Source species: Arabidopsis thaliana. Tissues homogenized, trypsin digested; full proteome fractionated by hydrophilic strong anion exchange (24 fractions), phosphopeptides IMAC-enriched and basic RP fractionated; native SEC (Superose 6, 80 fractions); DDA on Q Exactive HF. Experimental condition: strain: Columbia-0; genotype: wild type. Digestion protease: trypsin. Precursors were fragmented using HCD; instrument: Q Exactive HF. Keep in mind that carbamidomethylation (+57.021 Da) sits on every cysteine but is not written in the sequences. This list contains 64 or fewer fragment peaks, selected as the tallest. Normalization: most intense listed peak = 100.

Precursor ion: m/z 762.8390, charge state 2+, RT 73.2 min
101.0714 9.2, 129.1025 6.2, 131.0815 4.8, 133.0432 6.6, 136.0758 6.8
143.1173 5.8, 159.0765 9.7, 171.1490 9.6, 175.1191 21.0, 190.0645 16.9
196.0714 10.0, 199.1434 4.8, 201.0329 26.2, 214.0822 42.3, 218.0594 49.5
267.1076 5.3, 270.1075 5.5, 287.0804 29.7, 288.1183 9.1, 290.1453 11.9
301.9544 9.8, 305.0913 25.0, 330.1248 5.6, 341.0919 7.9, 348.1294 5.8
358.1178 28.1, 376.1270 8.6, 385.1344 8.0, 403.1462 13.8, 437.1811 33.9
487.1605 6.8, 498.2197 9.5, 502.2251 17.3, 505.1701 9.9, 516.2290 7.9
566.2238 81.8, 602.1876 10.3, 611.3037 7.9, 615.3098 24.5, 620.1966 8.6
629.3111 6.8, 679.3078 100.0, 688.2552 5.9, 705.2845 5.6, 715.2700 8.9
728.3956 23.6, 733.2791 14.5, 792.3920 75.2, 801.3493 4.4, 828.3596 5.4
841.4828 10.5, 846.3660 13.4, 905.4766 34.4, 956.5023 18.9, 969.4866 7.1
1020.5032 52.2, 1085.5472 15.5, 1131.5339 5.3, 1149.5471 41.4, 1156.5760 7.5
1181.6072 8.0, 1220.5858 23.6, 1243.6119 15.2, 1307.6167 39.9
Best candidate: GCSAEDLLLEM[+15.9949]DR
Assignment confidence: uncertain, 50%
Other candidates: GCSAEDLLIEM[+15.9949]DR [uncertain, 50%]
Precursor neutral mass: 1523.663 Da
What each peak is (best match): int SA-28 = 131.0815; Imm-C(cam) = 133.0432; int SA = 159.0765; y(1) = 175.1191; a(2) = 190.0645; b(2) = 218.0594; int SAE-18 = 270.1075; b(3)-18 = 287.0804; int SAE = 288.1183; y(2) = 290.1453; b(3) = 305.0913; b(4)-18 = 358.1178; b(4) = 376.1270; int SAED = 403.1462; y(3) = 437.1811; b(5)-18 = 487.1605; y(4)-64 = 502.2251; b(5) = 505.1701; y(4) = 566.2238; b(6)-18 = 602.1876; y(5)-64 = 615.3098; b(6) = 620.1966; y(5) = 679.3078; a(7) = 705.2845; b(7)-18 = 715.2700; y(6)-64 = 728.3956; b(7) = 733.2791; y(6) = 792.3920; b(8)-18 = 828.3596; y(7)-64 = 841.4828; b(8) = 846.3660; y(7) = 905.4766; y(8)-64 = 956.5023; y(8) = 1020.5032; y(9)-64 = 1085.5472; y(9)-18 = 1131.5339; y(9) = 1149.5471; y(10) = 1220.5858; y(11)-64 = 1243.6119; y(11) = 1307.6167